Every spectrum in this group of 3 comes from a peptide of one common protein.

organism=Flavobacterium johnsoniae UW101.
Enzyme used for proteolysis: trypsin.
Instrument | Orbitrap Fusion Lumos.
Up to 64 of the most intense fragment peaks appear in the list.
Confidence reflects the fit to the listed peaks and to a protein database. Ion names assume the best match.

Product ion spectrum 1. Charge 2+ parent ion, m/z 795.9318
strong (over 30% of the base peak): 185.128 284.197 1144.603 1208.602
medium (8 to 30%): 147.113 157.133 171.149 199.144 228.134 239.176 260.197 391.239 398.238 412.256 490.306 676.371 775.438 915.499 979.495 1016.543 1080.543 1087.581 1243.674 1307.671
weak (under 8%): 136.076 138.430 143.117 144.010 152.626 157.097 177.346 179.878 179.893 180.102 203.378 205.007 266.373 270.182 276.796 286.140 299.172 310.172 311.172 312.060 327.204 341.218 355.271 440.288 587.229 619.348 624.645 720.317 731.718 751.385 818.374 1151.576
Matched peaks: y1+ +K at 147.11, y2+ +L at 260.20, y3+ +M at 391.24, y4+ +V at 490.31, y5+ +E at 619.35, y6+ +G at 676.37, y7+ +V at 775.44, y9+ +GM[+15.9949] at 979.50, y10+ +T at 1080.54, y11+ +A at 1151.58, y12+ +G at 1208.60, y13+ +V at 1307.67, b2+ +IA at 185.13, b3+ +V at 284.20, b5+ +VG at 440.29, b10+ at 915.50, y10-CH4SO+ at 1016.54, y11-CH4SO+ at 1087.58, y12-CH4SO+ at 1144.60, y13-CH4SO+ at 1243.67, a2+ at 157.13, int. VG at 157.10, int. VV-CO at 171.15, int. VV at 199.14, int. VGA at 228.13, int. AVV at 270.18, int. VGE at 286.14, int. AVVG at 327.20
Best candidate: IAVVGATGM[+15.9949]VGEVMLK [confident]

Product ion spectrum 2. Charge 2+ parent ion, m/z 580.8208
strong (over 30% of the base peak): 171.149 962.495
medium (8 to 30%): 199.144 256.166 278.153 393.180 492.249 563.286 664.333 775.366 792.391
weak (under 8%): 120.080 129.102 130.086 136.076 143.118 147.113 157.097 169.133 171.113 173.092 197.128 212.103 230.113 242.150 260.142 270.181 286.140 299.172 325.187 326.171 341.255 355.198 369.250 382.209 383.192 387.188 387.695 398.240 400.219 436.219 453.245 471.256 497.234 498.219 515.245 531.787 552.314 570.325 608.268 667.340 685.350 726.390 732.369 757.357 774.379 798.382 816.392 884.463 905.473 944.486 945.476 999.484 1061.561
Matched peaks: y1+ +K at 147.11, y2+ +M at 278.15, y3+ +D at 393.18, y4+ +V at 492.25, y5+ +A at 563.29, y6+ +T at 664.33, y7+ +Q at 792.39, y8+ +L at 905.47, y8++ at 453.25, y9+ +G at 962.50, y10+ +V at 1061.56, b2+ +VV at 199.14, b3+ +G at 256.17, b4+ +L at 369.25, y1-H2O+ at 129.10, y1-NH3+ at 130.09, y2-H2O+ at 260.14, y7-H2O+ at 774.38, y7-NH3+ at 775.37, y7-H2O++ at 387.70, y9-H2O+ at 944.49, y9-NH3+ at 945.48, a2+ at 171.15, a4+ at 341.26, int. GL-CO at 143.12, int. VG at 157.10, int. GL at 171.11, int. TA at 173.09, int. QT-H2O at 212.10, int. QT at 230.11, int. LQ at 242.15, int. VGL at 270.18, int. AVD at 286.14, int. GLQ at 299.17, int. TAVD at 387.19, int. VGLQ at 398.24, int. GLQT at 400.22
Best candidate: VVGLQTAVDMK [confident]

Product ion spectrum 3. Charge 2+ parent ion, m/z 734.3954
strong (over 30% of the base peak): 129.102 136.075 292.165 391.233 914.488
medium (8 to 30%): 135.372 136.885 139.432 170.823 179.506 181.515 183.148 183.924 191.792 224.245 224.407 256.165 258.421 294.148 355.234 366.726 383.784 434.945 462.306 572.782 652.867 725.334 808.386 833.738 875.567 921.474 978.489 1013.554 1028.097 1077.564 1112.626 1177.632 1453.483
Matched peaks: y2+ +M[+15.9949]K at 294.15, y7+ at 808.39, y8+ +L at 921.47, y9+ +G at 978.49, y10+ +V at 1077.56, y12++ +KV at 652.87, b2+ +YK at 292.17, b3+ +V at 391.23, y1-H2O+ at 129.10, y9-CH4SO+ at 914.49, y10-CH4SO+ at 1013.55, y11-CH4SO+ at 1112.63, int. VVG at 256.17, Y immonium at 136.08
Best candidate: YKVVGLQTAVDM[+15.9949]K [confident]

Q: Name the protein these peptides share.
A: Aspartate-semialdehyde dehydrogenase (asd, A5FKA9).

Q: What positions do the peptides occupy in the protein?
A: IAVVGATGMVGEVMLK (3-18), YKVVGLQTAVDMK (50-62), VVGLQTAVDMK (52-62).

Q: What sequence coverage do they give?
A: The peptides include 29 of the 329 residues of the protein (9%).